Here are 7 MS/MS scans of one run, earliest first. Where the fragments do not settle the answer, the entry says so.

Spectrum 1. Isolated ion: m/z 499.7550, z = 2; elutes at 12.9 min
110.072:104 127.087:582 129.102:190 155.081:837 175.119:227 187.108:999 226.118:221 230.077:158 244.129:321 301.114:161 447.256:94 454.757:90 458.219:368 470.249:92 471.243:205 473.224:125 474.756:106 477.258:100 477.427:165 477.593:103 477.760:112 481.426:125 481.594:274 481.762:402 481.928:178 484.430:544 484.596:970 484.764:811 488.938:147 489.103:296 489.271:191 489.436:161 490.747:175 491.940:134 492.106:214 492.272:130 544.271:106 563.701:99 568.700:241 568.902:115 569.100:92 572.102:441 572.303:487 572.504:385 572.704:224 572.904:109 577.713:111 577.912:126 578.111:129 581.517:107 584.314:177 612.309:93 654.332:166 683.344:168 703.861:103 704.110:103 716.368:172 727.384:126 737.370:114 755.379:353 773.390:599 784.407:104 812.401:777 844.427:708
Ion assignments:
110.072 → immonium H
129.102 → y1-H2O
187.108 → y2-NH3
230.077 → b2
301.114 → b3
447.256 → y5
490.747 → precursor-NH3++
584.314 → y6
Best match: NDAIHAATGK picked at isotope +1
Confidence: 0.40
Also possible: anything else [0.60]

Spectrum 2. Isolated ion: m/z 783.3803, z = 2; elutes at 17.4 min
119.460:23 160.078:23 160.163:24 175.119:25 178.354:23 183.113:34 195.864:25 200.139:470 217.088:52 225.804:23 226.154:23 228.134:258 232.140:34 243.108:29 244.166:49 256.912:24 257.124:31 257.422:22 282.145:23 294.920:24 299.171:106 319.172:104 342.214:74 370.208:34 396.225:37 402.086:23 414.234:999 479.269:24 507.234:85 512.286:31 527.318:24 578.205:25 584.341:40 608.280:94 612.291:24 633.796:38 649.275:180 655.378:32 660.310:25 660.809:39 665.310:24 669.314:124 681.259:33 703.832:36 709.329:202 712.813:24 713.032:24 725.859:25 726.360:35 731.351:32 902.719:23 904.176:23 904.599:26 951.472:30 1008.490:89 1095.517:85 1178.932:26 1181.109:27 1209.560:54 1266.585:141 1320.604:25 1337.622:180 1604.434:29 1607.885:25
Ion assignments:
175.119 → y1
200.139 → a2
228.134 → b2
232.140 → y2
243.108 → internal-AGN
282.145 → b3-NH3
299.171 → b3
319.172 → y3
507.234 → y5
608.280 → y6
633.796 → y12++
660.310 → y13-H2O++
660.809 → y13-H2O++ M+1
669.314 → y13++
709.329 → y7
725.859 → y14++
726.360 → y14++ M+1
951.472 → y8
1008.490 → y9
1095.517 → y10
1209.560 → y11
1266.585 → y12
1320.604 → y13-NH3
1337.622 → y13
Best match: NIAGNSGK[GG]TTGMSGR picked at isotope +1
Confidence: 0.99
Elemental formula: C60H105N23O24S
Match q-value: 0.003
Protein match: Uncharacterized conserved protein, contains CCCH-type Zn-finger (A0A0F7SX24)

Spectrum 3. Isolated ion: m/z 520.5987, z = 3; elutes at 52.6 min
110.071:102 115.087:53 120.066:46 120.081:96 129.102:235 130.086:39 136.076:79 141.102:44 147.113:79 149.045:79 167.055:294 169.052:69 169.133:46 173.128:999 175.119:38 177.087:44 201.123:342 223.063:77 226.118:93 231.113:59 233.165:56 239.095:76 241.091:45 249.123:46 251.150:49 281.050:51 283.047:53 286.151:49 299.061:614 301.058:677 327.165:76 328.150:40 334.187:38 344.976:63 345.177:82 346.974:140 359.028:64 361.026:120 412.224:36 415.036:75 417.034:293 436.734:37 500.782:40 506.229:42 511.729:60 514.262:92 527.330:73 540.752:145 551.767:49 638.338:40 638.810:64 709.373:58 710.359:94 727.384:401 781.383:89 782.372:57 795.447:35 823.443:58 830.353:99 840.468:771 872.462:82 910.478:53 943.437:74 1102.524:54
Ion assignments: -
Best match: no confident match

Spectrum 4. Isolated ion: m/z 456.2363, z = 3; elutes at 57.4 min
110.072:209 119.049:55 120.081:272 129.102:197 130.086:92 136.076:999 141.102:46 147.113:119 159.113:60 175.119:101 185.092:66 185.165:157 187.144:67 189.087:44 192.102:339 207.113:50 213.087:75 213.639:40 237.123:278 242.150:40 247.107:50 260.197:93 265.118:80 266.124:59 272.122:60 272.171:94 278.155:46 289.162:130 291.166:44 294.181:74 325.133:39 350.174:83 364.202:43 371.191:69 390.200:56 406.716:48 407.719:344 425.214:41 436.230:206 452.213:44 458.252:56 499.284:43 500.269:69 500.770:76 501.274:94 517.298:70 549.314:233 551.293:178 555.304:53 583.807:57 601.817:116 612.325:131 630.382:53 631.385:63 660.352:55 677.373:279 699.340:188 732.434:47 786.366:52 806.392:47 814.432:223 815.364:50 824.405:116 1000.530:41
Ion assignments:
110.072 → immonium H
120.081 → immonium F
136.076 → immonium Y
175.119 → y1
189.087 → internal-TS
237.123 → a2
242.150 → internal-QL
247.107 → b2-H2O
265.118 → b2
266.124 → internal-HQ
289.162 → y3
407.719 → y7++
425.214 → internal-TSVH
436.230 → y4
500.770 → y9++
501.274 → y9++ M+1
549.314 → y5
551.293 → y10++
601.817 → y11++
660.352 → y6-NH3
677.373 → y6
814.432 → y7
1000.530 → y9
Best match: YTTSVHQLFGGR picked at isotope +1
Confidence: 0.99
Elemental formula: C61H92N18O18
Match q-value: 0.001
Protein match: Multidrug resistance-associated abc transporter (A0A0F7SNI4)

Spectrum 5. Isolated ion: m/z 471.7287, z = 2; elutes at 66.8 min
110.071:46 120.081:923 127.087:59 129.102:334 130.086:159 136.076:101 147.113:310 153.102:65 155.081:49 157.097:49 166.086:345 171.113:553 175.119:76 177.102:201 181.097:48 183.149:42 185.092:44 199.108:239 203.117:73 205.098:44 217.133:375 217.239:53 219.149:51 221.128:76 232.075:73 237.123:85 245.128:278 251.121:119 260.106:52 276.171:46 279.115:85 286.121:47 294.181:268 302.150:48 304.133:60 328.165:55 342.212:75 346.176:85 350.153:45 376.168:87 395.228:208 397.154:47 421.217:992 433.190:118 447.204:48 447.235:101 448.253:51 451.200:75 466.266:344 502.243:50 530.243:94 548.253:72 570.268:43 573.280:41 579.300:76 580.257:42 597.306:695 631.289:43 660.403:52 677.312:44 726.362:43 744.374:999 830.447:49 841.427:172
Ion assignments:
120.081 → immonium F
166.086 → y1
177.102 → a2
205.098 → b2
237.123 → y2
397.154 → y3
447.235 → b3
Best match: GFK[GG]VC[Carbamidomethyl]AF
Confidence: 0.60
Also possible: anything else [0.40]

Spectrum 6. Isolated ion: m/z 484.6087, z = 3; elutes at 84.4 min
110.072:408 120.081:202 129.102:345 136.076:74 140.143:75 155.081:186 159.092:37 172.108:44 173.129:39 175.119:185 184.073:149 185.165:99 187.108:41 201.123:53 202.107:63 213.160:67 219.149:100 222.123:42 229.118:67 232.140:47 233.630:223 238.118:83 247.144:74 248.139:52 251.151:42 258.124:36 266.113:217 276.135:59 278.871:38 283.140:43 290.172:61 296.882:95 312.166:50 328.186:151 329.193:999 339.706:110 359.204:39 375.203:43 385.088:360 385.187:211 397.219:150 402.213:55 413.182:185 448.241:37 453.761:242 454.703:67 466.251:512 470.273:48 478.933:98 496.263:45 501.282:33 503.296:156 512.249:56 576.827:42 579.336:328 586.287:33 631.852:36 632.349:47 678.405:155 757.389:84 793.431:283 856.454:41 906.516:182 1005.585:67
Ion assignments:
110.072 → immonium H
120.081 → immonium F
155.081 → internal-PG
172.108 → b1
175.119 → y1
185.165 → internal-VL-CO
201.123 → internal-LD-CO
213.160 → internal-VL
219.149 → internal-FV-CO
229.118 → internal-LD
232.140 → y2
233.630 → y4++
247.144 → internal-FV
248.139 → internal-QF-CO
251.151 → internal-LH
276.135 → internal-QF
283.140 → b2-NH3
290.172 → y5++
312.166 → y3-NH3
328.186 → internal-VLD
329.193 → y3
339.706 → y6++
375.203 → internal-QFV
397.219 → y7++
448.241 → y4-H2O
453.761 → y8++
466.251 → y4
478.933 → precursor-NH3+++
503.296 → y9++
576.827 → y10++
579.336 → y5
631.852 → y11-H2O++
632.349 → y11-NH3++
678.405 → y6
757.389 → b6-NH3
793.431 → y7
856.454 → b7-NH3
906.516 → y8
1005.585 → y9
Best match: [Carbamyl]-KQFVLDVLHPGR
Confidence: 0.90
Elemental formula: C66H106N20O17
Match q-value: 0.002
Protein match: 40S ribosomal protein S24 (A0A0F7SHV2)

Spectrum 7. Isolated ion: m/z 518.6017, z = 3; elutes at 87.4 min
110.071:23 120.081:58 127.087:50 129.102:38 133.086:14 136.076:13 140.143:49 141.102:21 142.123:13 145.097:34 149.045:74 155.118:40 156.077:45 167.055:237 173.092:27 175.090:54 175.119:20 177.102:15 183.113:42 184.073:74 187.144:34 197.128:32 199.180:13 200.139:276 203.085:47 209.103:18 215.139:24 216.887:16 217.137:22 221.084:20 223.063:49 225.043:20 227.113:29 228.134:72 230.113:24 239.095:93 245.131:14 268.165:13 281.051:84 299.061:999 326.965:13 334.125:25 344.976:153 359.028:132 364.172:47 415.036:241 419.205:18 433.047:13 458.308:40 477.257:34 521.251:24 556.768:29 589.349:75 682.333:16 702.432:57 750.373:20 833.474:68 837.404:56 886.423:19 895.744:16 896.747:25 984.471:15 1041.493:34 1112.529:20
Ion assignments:
110.071 → immonium H
120.081 → immonium F
156.077 → y1
200.139 → a2
209.103 → y2-H2O
227.113 → y2
228.134 → b2
364.172 → y3
419.205 → y7++
477.257 → y4
521.251 → y9++
556.768 → y10++
750.373 → y6
837.404 → y7
984.471 → y8
1041.493 → y9
1112.529 → y10
Best match: NIITAGFSC[Carbamidomethyl]ILHAH
Confidence: 0.99
Elemental formula: C69H108N20O19S
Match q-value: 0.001
Protein match: Eukaryotic peptide chain release factor GTP-binding subunit (A0A0F7SH46)

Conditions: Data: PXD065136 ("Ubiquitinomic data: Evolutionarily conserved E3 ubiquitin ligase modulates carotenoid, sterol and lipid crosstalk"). The analysed material came from Phaffia rhodozyma. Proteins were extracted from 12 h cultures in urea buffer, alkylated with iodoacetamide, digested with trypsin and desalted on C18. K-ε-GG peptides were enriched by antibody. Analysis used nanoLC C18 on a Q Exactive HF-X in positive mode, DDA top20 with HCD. Sample conditions: strain: CBS 6938; genotype: wild type; material: cells; time: 12 h culture; extract: K-ε-GG ubiquitin remnant peptide enrichment. The digesting enzyme was trypsin. MS/MS on Q Exactive HF-X, fragmentation by HCD.